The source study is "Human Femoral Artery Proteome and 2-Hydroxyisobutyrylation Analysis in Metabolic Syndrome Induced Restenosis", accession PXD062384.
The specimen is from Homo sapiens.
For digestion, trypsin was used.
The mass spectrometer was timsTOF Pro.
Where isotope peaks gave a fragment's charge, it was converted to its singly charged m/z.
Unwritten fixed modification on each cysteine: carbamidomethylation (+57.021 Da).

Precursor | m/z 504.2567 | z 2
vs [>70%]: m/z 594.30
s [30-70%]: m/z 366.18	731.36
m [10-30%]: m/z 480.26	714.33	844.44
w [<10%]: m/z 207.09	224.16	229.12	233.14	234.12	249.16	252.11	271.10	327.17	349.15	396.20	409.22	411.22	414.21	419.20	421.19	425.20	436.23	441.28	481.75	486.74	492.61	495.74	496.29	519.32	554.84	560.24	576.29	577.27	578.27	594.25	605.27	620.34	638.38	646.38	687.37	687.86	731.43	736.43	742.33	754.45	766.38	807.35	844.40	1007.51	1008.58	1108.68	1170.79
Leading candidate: YLHNAYAR
Conf.: near certain, 99%
Mods: none
Chemical formula: C46H66N14O12
Calculated mass: 1006.4985 Da
Precursor mass error: +0.4 ppm
Bond coverage: 5 of 7
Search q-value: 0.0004
Protein match: Chloride intracellular channel protein 2 (CLIC2, O15247)
Residues: 215-222
Taxon: Homo sapiens
Residues the ladder does not order: Y6-R8
Assignments:
594.30  y5
731.36  y6
366.18  y6++
844.44  y7
714.33  y6-NH3
480.26  y4
409.22  y3
414.21  b3
577.27  y5-NH3
495.74  p-NH3++
249.16  a2
396.20  b3-H2O
349.15  int. NAY